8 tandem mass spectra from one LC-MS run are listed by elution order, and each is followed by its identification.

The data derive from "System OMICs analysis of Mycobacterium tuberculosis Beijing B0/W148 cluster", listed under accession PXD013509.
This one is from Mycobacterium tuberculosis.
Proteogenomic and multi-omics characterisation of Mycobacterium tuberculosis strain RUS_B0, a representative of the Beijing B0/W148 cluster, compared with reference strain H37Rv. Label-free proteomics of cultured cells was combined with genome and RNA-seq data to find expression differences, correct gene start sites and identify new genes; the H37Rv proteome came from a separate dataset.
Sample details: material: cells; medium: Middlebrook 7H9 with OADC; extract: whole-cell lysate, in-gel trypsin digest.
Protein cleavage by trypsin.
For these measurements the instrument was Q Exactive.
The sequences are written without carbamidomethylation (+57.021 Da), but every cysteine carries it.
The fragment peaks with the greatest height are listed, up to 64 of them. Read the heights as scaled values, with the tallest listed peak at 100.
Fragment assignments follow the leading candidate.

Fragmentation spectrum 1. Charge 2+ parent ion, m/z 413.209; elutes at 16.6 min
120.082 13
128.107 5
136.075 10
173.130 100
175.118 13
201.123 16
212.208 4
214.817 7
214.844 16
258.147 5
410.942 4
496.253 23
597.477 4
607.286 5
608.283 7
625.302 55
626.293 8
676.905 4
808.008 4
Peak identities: 136.075 imm. Y; 173.130 a2; 175.118 y1; 201.123 b2; 496.253 y4; 607.286 y5-H2O; 625.302 y5
Top hit: SLEGTYR
Assignment confidence: 98%
Runners-up: -
Modified residues: none; Calculated monoisotopic mass: 824.4028 Da; Backbone bonds with an ion: 3 of 6; Organism: Mycobacterium tuberculosis; Precursor neutral mass: 824.403 Da

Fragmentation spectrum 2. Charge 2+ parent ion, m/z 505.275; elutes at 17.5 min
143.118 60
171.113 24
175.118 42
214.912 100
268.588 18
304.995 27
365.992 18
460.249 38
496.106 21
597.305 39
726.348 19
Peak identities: 143.118 a2; 171.113 b2; 175.118 y1; 460.249 y4; 597.305 y5; 726.348 y6
Top hit: AVIEHGLDR
Assignment confidence: 99%
Runners-up: -
Modified residues: none; Calculated monoisotopic mass: 1008.5352 Da; Backbone bonds with an ion: 5 of 8; Organism: Mycobacterium tuberculosis; Precursor neutral mass: 1008.535 Da

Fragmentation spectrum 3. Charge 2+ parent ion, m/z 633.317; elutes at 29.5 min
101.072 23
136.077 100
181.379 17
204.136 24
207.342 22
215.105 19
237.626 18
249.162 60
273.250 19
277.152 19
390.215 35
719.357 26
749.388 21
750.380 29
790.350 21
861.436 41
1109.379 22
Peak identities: 101.072 imm. Q; 136.077 imm. Y; 204.136 y2; 249.162 a2; 277.152 b2; 390.215 y3; 719.357 y7; 861.436 y9
Top hit: YLQAASNGAWGK
Assignment confidence: 90%
Runners-up: -
Modified residues: none; Calculated monoisotopic mass: 1264.6200 Da; Backbone bonds with an ion: 5 of 11; Organism: Mycobacterium tuberculosis; Precursor neutral mass: 1264.619 Da

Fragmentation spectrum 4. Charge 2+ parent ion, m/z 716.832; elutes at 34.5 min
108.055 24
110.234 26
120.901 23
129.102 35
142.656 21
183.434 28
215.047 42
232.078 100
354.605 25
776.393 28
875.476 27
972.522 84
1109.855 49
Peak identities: 129.102 y1-H2O; 232.078 b2; 776.393 y7; 875.476 y8; 972.522 y9
Top hit: ACNDPVADQLMAK
Assignment confidence: 90%
Runners-up: -
Modified residues: only the fixed ones; Calculated monoisotopic mass: 1431.6486 Da; Backbone bonds with an ion: 4 of 12; Organism: Mycobacterium tuberculosis; Precursor neutral mass: 1431.649 Da

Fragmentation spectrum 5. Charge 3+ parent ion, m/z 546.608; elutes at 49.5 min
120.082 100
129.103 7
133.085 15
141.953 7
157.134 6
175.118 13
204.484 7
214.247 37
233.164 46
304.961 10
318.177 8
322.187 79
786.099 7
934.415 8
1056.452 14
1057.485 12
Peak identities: 120.082 imm. F; 175.118 y1; 233.164 a2; 318.177 b3; 322.187 y2; 934.415 y8
Top hit: FLGMVRPGDEVDFR
Assignment confidence: 90%
Runners-up: -
Modified residues: none; Calculated monoisotopic mass: 1636.8032 Da; Backbone bonds with an ion: 4 of 13; Precursor neutral mass: 1636.802 Da

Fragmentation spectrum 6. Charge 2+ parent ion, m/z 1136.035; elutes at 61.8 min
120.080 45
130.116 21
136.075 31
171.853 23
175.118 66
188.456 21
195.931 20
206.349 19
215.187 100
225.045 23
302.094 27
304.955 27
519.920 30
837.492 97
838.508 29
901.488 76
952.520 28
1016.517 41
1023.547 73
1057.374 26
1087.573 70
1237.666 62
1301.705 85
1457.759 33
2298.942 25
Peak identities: 120.080 imm. F; 136.075 imm. Y; 175.118 y1; 837.492 y9-CH4SO; 901.488 y9; 952.520 y10-CH4SO; 1016.517 y10; 1087.573 y11; 1301.705 y13; 1457.759 y15
Top hit: DSFGEDYGVTIADGPM[Oxidation]AGLLAR
Assignment confidence: 90%
Runners-up: -
Modified residues: oxidation on M16; Calculated monoisotopic mass: 2270.0525 Da; Backbone bonds with an ion: 6 of 21; Organism: Mycobacterium tuberculosis; Precursor neutral mass: 2270.055 Da

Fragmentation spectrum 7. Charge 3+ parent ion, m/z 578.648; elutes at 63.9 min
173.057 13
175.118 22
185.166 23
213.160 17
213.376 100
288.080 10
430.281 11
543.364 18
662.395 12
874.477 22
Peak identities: 173.057 b2; 175.118 y1; 288.080 b3; 430.281 y4; 543.364 y5
Top hit: GDDAAAAHAVALQIAALR
Assignment confidence: 90%
Runners-up: -
Modified residues: none; Calculated monoisotopic mass: 1732.9220 Da; Backbone bonds with an ion: 5 of 17; Organism: Mycobacterium tuberculosis; Precursor neutral mass: 1732.922 Da

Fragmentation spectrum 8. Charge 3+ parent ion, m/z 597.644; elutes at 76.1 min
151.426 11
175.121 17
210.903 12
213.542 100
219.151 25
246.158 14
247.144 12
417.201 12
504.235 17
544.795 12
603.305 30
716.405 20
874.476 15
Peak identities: 175.121 y1; 219.151 a2; 246.158 y2; 247.144 b2; 504.235 y4; 603.305 y5; 716.405 y6; 874.476 y8
Top hit: VFEALDELSAIVEEAR
Assignment confidence: 90%
Runners-up: -
Modified residues: none; Calculated monoisotopic mass: 1789.9098 Da; Backbone bonds with an ion: 7 of 15; Organism: Mycobacterium tuberculosis; Precursor neutral mass: 1789.910 Da